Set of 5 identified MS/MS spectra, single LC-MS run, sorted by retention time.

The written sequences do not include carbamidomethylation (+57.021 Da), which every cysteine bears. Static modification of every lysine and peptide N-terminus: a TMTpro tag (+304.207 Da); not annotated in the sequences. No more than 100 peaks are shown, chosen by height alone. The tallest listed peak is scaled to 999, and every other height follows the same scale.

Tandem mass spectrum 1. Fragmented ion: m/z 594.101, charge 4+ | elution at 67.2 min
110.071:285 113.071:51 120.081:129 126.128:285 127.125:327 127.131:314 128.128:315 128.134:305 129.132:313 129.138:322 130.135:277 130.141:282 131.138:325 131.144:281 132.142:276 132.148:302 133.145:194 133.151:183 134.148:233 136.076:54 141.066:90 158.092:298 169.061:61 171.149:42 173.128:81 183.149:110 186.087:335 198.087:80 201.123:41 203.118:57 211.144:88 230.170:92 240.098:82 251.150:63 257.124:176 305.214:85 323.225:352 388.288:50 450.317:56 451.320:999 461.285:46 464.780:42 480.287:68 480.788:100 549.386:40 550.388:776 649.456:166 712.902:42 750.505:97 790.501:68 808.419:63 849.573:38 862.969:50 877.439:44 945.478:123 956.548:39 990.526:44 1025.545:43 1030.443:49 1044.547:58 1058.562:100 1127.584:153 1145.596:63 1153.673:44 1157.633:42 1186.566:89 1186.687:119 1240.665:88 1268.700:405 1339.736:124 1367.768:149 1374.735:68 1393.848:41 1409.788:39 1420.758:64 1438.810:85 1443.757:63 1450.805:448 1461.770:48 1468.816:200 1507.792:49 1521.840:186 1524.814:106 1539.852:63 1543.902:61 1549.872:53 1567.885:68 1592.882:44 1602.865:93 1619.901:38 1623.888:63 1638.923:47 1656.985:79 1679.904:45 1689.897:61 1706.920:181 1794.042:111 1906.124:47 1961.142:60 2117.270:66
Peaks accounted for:
451.320 y1
550.388 y2
649.456 y3
750.505 y4
849.573 y5
1409.788 b11
1524.814 b12
1623.888 b13
862.969 b14 2+
1507.792 b12-NH3
1706.920 b14-H2O
461.285 int PILH
110.071 Imm-H
305.214 whole tag
126.128 reporter ion
127.125 reporter ion
127.131 reporter ion
128.128 reporter ion
128.134 reporter ion
129.132 reporter ion
129.138 reporter ion
130.135 reporter ion
130.141 reporter ion
131.138 reporter ion
131.144 reporter ion
132.142 reporter ion
132.148 reporter ion
133.145 reporter ion
133.151 reporter ion
134.148 reporter ion
Top hit: NAAPILHLSGMDVTVVK
Match confidence: fairly high, 90%
Modified residues: only the fixed ones
Observed mass: 2372.375 Da

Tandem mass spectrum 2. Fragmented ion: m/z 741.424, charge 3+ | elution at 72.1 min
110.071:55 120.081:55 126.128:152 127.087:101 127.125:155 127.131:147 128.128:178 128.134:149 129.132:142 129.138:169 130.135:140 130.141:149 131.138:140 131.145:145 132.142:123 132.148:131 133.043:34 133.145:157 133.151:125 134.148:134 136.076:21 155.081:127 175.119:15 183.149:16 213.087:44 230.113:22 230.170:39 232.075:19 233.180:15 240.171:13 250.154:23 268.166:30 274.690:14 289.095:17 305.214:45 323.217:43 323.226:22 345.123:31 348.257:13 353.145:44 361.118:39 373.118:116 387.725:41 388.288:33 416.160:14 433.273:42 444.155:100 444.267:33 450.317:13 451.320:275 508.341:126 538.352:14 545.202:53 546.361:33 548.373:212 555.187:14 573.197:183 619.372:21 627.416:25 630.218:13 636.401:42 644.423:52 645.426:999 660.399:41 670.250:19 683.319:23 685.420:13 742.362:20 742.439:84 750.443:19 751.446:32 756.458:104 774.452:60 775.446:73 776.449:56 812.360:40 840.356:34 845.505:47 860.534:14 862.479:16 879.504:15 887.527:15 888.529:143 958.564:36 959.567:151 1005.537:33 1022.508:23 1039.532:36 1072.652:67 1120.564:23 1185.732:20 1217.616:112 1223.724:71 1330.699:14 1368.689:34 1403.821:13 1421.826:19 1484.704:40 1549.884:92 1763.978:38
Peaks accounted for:
451.320 y1
508.341 y2
636.401 y3
750.443 y4
433.273 b1
546.361 b2
660.399 b3
887.527 b5
958.564 b6
619.372 y3-NH3
133.043 Imm-C(cam)
305.214 whole tag
126.128 reporter ion
127.125 reporter ion
127.131 reporter ion
128.128 reporter ion
128.134 reporter ion
129.132 reporter ion
129.138 reporter ion
130.135 reporter ion
130.141 reporter ion
131.138 reporter ion
131.145 reporter ion
132.142 reporter ion
132.148 reporter ion
133.145 reporter ion
133.151 reporter ion
134.148 reporter ion
Top hit: QLNNLALLCQNQGK
Match confidence: fairly high, 90%
Modified residues: only the fixed ones
Observed mass: 2221.250 Da

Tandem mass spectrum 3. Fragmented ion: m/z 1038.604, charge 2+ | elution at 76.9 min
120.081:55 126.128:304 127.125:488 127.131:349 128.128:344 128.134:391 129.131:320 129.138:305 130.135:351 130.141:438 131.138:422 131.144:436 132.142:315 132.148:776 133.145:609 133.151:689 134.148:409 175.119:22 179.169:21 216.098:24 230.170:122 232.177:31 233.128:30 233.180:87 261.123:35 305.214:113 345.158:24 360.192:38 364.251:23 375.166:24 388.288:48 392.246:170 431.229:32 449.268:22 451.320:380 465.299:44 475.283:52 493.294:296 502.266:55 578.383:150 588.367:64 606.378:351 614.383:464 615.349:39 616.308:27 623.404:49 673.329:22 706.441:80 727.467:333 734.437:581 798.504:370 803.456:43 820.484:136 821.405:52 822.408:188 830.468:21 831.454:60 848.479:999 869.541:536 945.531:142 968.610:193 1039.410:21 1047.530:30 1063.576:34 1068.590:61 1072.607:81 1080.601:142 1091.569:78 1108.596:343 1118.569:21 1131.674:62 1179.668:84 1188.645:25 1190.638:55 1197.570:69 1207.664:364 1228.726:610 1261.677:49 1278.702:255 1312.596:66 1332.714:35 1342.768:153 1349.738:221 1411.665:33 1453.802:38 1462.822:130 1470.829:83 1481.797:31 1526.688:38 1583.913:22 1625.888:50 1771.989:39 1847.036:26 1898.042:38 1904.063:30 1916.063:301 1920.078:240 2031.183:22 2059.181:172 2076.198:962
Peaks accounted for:
451.320 y1
614.383 y2
727.467 y3
798.504 y4
869.541 y5
968.610 y6
1131.674 y7
1228.726 y8
1342.768 y9
1470.829 y10
1583.913 y11
392.246 b1
493.294 b2
606.378 b3
734.437 b4
848.479 b5
945.531 b6
1108.596 b7
1207.664 b8
1278.702 b9
1349.738 b10
1462.822 b11
1625.888 b12
1453.802 y10-NH3
475.283 b2-H2O
588.367 b3-H2O
830.468 b5-H2O
831.454 b5-NH3
1091.569 b7-NH3
1190.638 b8-NH3
1261.677 b9-NH3
1332.714 b10-NH3
364.251 a1
465.299 a2
578.383 a3
706.441 a4
820.484 a5
1080.601 a7
1179.668 a8
2076.198 prec
233.128 int PY-CO
261.123 int PY
360.192 int PYV
375.166 int NPY
431.229 int PYVA
502.266 int PYVAA
615.349 int PYVAAL
305.214 whole tag
126.128 reporter ion
127.125 reporter ion
127.131 reporter ion
128.128 reporter ion
128.134 reporter ion
129.131 reporter ion
129.138 reporter ion
130.135 reporter ion
130.141 reporter ion
131.138 reporter ion
131.144 reporter ion
132.142 reporter ion
132.148 reporter ion
133.145 reporter ion
133.151 reporter ion
134.148 reporter ion
Top hit: STIQNPYVAALYK
Match confidence: high, 99%
Modified residues: only the fixed ones
Observed mass: 2075.193 Da

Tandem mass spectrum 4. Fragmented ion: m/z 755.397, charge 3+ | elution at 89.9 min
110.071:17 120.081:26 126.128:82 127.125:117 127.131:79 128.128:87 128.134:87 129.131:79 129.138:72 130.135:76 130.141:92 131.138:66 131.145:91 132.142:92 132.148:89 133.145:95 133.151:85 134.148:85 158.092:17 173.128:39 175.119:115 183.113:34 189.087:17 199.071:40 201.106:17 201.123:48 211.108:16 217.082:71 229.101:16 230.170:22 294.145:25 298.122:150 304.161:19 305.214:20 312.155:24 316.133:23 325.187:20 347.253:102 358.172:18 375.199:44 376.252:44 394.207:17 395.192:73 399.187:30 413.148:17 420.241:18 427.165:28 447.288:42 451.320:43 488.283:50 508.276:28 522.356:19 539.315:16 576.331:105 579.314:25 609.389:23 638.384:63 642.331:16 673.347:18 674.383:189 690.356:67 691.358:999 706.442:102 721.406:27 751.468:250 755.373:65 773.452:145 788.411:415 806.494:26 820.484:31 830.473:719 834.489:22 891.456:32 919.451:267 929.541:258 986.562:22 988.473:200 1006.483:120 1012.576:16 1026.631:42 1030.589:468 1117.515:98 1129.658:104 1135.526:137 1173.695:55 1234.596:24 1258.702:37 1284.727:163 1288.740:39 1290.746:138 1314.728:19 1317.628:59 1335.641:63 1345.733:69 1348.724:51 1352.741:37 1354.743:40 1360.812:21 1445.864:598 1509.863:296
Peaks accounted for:
175.119 y1
304.161 y2
375.199 y3
488.283 y4
674.383 y6
773.452 y7
830.473 y8
929.541 y9
1030.589 y10
1129.658 y11
1258.702 y12
1345.733 y13
376.252 b1
447.288 b2
576.331 b3
691.358 b4
788.411 b5
919.451 b6
1006.483 b7
1135.526 b8
1234.596 b9
1335.641 b10
158.092 y1-NH3
358.172 y3-NH3
1012.576 y10-H2O
673.347 b4-H2O
988.473 b7-H2O
1117.515 b8-H2O
1317.628 b10-H2O
891.456 a6
173.128 int VT-CO
183.113 int VT-H2O
189.087 int SE-CO
199.071 int SE-H2O
201.106 int PM-CO
201.123 int VT
217.082 int SE
229.101 int PM
298.122 int PMS-H2O
316.133 int PMS
305.214 whole tag
126.128 reporter ion
127.125 reporter ion
127.131 reporter ion
128.128 reporter ion
128.134 reporter ion
129.131 reporter ion
129.138 reporter ion
130.135 reporter ion
130.141 reporter ion
131.138 reporter ion
131.145 reporter ion
132.142 reporter ion
132.148 reporter ion
133.145 reporter ion
133.151 reporter ion
134.148 reporter ion
Top hit: AAEDPMSEVTVGVSVLAER
Match confidence: high, 99%
Modified residues: only the fixed ones
Organism: Rattus norvegicus
Observed mass: 2263.169 Da

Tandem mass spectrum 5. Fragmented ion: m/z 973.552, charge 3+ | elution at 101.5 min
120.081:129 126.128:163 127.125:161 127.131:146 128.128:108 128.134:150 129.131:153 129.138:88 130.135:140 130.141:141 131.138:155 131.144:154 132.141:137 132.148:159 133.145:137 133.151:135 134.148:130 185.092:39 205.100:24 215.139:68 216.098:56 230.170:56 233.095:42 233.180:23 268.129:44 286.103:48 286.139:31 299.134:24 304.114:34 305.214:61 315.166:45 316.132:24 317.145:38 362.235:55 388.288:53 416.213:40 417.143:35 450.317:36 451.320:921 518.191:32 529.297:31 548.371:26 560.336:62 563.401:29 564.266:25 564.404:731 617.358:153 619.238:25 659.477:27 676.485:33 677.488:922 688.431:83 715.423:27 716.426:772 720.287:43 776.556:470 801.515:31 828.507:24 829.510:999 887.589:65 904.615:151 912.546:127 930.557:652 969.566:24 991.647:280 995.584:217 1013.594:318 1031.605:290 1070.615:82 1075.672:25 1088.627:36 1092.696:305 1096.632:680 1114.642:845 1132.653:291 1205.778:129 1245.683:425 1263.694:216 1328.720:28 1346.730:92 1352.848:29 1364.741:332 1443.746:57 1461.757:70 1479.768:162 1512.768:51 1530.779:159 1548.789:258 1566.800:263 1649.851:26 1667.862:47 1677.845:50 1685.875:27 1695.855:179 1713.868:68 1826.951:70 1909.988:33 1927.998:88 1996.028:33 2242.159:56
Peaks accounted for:
451.320 y1
564.404 y2
677.488 y3
776.556 y4
904.615 y5
991.647 y6
1092.696 y7
1205.778 y8
1352.848 y9
362.235 b1
560.336 b3
617.358 b4
716.426 b5
829.510 b6
930.557 b7
1031.605 b8
1132.653 b9
1263.694 b10
1364.741 b11
1479.768 b12
1566.800 b13
1713.868 b14
1826.951 b15
1927.998 b16
2242.159 b19
659.477 y3-H2O
887.589 y5-NH3
1075.672 y7-NH3
912.546 b7-H2O
1013.594 b8-H2O
1114.642 b9-H2O
1245.683 b10-H2O
1346.730 b11-H2O
1461.757 b12-H2O
1548.789 b13-H2O
1695.855 b14-H2O
1909.988 b16-H2O
688.431 a5
801.515 a6
1685.875 a14
205.100 int TM-CO
215.139 int IT
216.098 int SQ
233.095 int TM
286.103 int TDS-H2O
299.134 int TSQ-H2O
304.114 int TDS
315.166 int SQV
317.145 int TSQ
416.213 int TSQV
120.081 Imm-F
305.214 whole tag
126.128 reporter ion
127.125 reporter ion
127.131 reporter ion
128.128 reporter ion
128.134 reporter ion
129.131 reporter ion
129.138 reporter ion
130.135 reporter ion
130.141 reporter ion
131.138 reporter ion
131.144 reporter ion
132.141 reporter ion
132.148 reporter ion
133.145 reporter ion
133.151 reporter ion
134.148 reporter ion
Top hit: GPTGVITTTMTDSFLTSQVLLK
Match confidence: high, 99%
Modified residues: only the fixed ones
Organism: Rattus norvegicus
Observed mass: 2917.634 Da

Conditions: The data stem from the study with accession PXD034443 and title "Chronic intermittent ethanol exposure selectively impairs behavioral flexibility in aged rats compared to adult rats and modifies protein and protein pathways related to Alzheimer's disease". Sampled organism(s): Rattus norvegicus. Sample details: material: hippocampus; time: young adult (8 weeks old at start); tmt mix: ethanol gavage and water gavage rats; fraction: 15. enzyme=trypsin. Measurements were performed with Q Exactive HF as the instrument.